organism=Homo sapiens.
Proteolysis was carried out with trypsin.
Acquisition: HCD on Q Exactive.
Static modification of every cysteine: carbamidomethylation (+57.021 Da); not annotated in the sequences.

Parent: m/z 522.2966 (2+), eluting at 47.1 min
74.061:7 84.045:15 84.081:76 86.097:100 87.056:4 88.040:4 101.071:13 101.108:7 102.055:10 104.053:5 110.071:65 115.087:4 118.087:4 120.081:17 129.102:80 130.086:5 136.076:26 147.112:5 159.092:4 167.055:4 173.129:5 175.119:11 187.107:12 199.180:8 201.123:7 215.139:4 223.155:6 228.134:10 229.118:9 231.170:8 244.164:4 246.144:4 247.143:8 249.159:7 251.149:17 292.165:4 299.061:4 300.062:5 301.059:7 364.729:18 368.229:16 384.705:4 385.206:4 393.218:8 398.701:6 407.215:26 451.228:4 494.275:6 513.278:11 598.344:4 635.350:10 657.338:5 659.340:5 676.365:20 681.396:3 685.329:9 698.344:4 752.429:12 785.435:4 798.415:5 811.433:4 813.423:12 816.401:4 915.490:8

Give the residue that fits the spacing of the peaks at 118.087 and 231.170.
Gap 113.083: leucine or isoleucine (L/I), residue mass 113.084.

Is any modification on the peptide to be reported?
No modification to report.

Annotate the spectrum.
y1 = 118.087 | y2 = 231.170 | y3 = 368.229 | y6 = 681.396 | y7 = 752.429 | y8 = 915.490 | b2 = 292.165 | b6 = 676.365 | b7 = 813.423 | b7^2+ = 407.215 | b6-NH3 = 659.340 | b7-NH3^2+ = 398.701 | a1 = 101.108 | int AAEL = 385.206 | int AELH = 451.228 | immonium E-H2O = 84.045 | immonium K-NH3 = 84.081 | immonium L/I = 86.097 | immonium E = 102.055 | immonium H = 110.071 | immonium Y = 136.076

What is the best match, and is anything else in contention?
KYAAELHLV (confidence 0.99)

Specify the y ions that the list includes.
y1, y2, y3, y6, y7 and y8.

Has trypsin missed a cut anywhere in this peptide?
1, located after K1.